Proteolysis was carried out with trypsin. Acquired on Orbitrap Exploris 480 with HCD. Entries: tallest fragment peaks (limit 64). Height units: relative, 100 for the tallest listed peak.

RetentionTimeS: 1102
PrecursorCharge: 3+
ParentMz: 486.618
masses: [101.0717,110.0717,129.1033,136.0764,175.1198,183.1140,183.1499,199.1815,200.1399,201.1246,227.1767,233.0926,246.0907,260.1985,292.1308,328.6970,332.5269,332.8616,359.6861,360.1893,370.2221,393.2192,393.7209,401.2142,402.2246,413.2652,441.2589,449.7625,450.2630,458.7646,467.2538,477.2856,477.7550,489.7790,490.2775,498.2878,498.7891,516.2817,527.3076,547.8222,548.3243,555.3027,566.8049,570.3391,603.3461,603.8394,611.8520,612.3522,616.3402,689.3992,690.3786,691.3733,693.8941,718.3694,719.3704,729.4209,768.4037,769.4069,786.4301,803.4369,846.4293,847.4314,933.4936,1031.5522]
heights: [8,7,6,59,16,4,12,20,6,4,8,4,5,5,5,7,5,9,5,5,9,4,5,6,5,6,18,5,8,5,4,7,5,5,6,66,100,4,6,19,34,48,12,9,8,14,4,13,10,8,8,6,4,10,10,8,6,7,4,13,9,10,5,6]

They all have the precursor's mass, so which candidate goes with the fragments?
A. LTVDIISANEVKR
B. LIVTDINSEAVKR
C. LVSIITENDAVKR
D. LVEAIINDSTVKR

B: LIVTDINSEAVKR.

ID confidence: confident, 99%
Annotation: y1 175.12; a2 199.18; b2 227.18; y7-H2O++ 393.22; y7++ 402.22; y8-H2O++ 449.76; y8++ 458.76; y9++ 516.28; y10++ 566.80; y11++ 616.34; y6 689.40; prec++ 729.42; y7 803.44; y9 1031.55
Likely interfering peptide: RVGGANYQVPIEVRPER, charge 4, m/z 485.77; its peaks: b4 370.22; y3 401.21; b5 441.26; b6 555.30; b7 718.37; b8 846.43